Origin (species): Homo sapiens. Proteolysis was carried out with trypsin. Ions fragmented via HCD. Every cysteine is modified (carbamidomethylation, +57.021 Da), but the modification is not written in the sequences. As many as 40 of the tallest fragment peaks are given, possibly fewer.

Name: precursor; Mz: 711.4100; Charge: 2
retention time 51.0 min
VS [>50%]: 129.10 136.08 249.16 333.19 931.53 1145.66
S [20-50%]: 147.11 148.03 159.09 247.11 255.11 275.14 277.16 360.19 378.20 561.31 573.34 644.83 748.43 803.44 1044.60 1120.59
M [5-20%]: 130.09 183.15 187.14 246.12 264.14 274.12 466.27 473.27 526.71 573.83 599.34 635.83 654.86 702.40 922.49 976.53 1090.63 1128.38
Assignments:
| m/z | ion |
|---|---|
| 147.11 | y1 |
| 333.19 | y2 |
| 561.31 | y4 |
| 803.44 | y6 |
| 931.53 | y7 |
| 466.27 | y7 2+ |
| 1044.60 | y8 |
| 1145.66 | y9 |
| 573.34 | y9 2+ |
| 654.86 | y10 2+ |
| 277.16 | b2 |
| 378.20 | b3 |
| 748.43 | b6 |
| 129.10 | y1-H2O |
| 130.09 | y1-NH3 |
| 360.19 | b3-H2O |
| 473.27 | b4-H2O |
| 249.16 | a2 |
| 702.40 | p-H2O 2+ |
| 136.08 | imm(Y) |
| 159.09 | imm(W) |
Ranking:
1. IYTLKEIVEWK - 0.99
Modified residues: none | Formula: C69H108N14O18 | Theoretical neutral mass: 1420.7966 Da | Mass error: +6.2 ppm | Intensity explained: 68% | From protein: Protein THEMIS (THEMIS, Q8N1K5) | Protein's organism: Homo sapiens | Measured neutral mass: 1420.805 Da | Order taken from the database: V8-E9